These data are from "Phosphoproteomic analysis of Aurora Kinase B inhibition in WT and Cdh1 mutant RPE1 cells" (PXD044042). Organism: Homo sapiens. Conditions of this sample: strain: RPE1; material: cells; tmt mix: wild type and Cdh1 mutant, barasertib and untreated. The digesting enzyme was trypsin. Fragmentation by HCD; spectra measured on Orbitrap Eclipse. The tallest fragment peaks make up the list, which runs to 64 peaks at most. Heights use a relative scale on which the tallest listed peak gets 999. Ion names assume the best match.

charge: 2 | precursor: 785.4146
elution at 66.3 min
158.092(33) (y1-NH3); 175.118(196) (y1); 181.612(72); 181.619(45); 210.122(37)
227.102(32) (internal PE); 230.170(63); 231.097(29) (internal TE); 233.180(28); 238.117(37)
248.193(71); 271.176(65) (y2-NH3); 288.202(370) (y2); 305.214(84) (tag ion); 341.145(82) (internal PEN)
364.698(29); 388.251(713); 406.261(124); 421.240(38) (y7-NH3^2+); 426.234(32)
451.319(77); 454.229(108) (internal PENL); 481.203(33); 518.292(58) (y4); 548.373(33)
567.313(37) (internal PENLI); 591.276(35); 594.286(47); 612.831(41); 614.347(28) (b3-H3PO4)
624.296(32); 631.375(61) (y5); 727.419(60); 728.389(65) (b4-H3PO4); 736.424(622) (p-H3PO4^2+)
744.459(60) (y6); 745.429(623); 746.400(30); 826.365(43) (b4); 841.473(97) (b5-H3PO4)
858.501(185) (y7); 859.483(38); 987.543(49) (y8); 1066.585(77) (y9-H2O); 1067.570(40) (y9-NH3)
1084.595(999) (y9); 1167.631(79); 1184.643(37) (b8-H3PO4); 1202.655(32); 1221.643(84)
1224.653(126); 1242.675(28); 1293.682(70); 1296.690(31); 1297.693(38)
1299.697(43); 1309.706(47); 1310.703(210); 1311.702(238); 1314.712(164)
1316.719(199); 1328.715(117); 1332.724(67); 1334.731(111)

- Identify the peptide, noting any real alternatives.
  [TMTpro]-T[Phospho]PENLITEIR
Chance of being right: 99%
Alternative assignments: n/a

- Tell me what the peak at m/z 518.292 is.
  What appears at m/z 518.292 is y4, namely the last 4 residues (TEIR), charge 1+.

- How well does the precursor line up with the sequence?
  Referenced to the computed m/z of 785.4141, the error is +0.7 ppm.